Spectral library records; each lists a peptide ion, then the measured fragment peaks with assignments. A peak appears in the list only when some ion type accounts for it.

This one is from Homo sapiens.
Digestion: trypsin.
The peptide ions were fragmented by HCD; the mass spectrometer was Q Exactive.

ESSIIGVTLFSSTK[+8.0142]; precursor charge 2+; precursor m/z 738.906
<peaks>
    102.056	29 [a1]
    120.081	185 [Imm-F]
    129.103	41 [internal GV-CO]
    137.116	50 [y1-H2O]
    143.118	29 [internal IG-CO]
    155.128	51 [y1]
    157.097	73 [internal GV]
    171.113	59 [internal IG]
    173.129	172 [internal SI-CO]
    183.113	55 [internal SI-H2O]
    187.145	38 [internal TL-CO]
    189.087	80 [a2]
    197.128	80 [internal TL-H2O]
    199.072	131 [b2-H2O]
    199.181	73 [internal II-CO]
    201.124	168 [internal SI]
    215.139	50 [internal TL]
    217.082	90 [b2]
    227.176	29 [internal II]
    235.107	30 [internal FS]
    240.135	82 [internal GVT-H2O]
    256.175	59 [y2]
    258.145	109 [internal GVT]
    270.145	74 [internal SSI-H2O]
    286.103	590 [b3-H2O]
    288.156	52 [internal SSI]
    296.197	45 [internal SII-H2O]
    304.114	285 [b3]
    314.209	33 [internal SII]
    343.204	138 [y3]
    371.231	48 [internal SIIG]
    389.203	130 [a4]
    399.188	424 [b4-H2O]
    413.215	64 [y4-NH3]
    417.199	153 [b4]
    430.240	287 [y4]
    512.276	62 [b5-H2O]
    569.291	43 [b6-H2O]
    577.309	222 [y5]
    690.387	117 [y6]
    791.440	349 [y7]
    890.512	136 [y8]
    929.513	31 [y9-H2O]
    947.531	999 [y9]
    1042.597	29 [y10-H2O]
    1060.615	483 [y10]
    1173.691	43 [y11]
    1260.719	43 [y12]
</peaks>
Est. probability: 99%

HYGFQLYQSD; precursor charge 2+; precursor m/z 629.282
<peaks>
    101.071	209 [Imm-Q]
    110.072	193 [Imm-H]
    120.081	335 [Imm-F]
    134.045	277 [y1]
    136.076	999 [Imm-Y]
    188.103	27 [internal QS-CO]
    198.088	36 [internal QS-H2O]
    203.066	90 [y2-H2O]
    216.098	63 [internal QS]
    221.077	406 [y2]
    273.135	90 [a2]
    276.133	127 [internal FQ]
    292.129	177 [internal YQ]
    301.129	204 [b2]
    317.143	84 [b5²⁺]
    331.125	190 [y3-H2O]
    332.109	32 [y3-NH3]
    333.157	39 [internal GFQ]
    340.140	47 [b3-H2O]
    349.137	68 [y3]
    358.153	50 [b3]
    477.225	60 [a4]
    495.173	24 [y4-NH3]
    496.218	31 [internal YGFQ]
    505.218	95 [b4]
    605.284	52 [a5]
    633.279	390 [b5]
    718.373	170 [a6]
    729.344	20 [b6-NH3]
    746.363	531 [b6]
    881.427	95 [a7]
    909.425	168 [b7]
    1009.483	21 [a8]
    1037.478	75 [b8]
</peaks>
Est. probability: 99%

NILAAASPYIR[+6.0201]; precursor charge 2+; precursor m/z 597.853
<peaks>
    136.076	253 [Imm-Y]
    157.134	57 [internal LA-CO]
    181.139	183 [y1]
    185.129	106 [internal LA]
    200.140	999 [a2]
    228.135	542 [b2]
    341.217	230 [b3]
    641.365	149 [b7]
    712.406	239 [y6]
    783.444	397 [y7]
    854.483	592 [y8]
    967.566	633 [y9]
</peaks>
Est. probability: 99%

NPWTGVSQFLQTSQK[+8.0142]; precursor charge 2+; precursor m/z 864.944
<peaks>
    101.071	74 [Imm-Q]
    120.081	264 [Imm-F]
    137.117	92 [y1-H2O]
    155.127	169 [y1]
    159.092	804 [Imm-W]
    184.108	212 [a2]
    195.077	82 [b2-NH3]
    212.104	242 [b2]
    266.158	66 [y2-NH3]
    370.218	204 [y3]
    380.176	78 [b3-H2O]
    381.154	242 [b3-NH3]
    385.186	176 [internal PWT]
    398.183	545 [b3]
    471.267	277 [y4]
    481.220	93 [b4-H2O]
    499.229	127 [b4]
    581.311	66 [y5-H2O]
    582.296	117 [y5-NH3]
    599.325	253 [y5]
    712.408	235 [y6]
    799.417	87 [y14-NH3²⁺]
    807.918	67 [y14²⁺]
    808.417	126 [y14²⁺+i]
    856.425	101 [precursor-NH3²⁺]
    859.476	301 [y7]
    1074.570	731 [y9]
    1230.657	746 [y11]
    1258.634	143 [b11]
    1313.685	86 [y12-H2O]
    1331.716	999 [y12]
</peaks>
Est. probability: 99%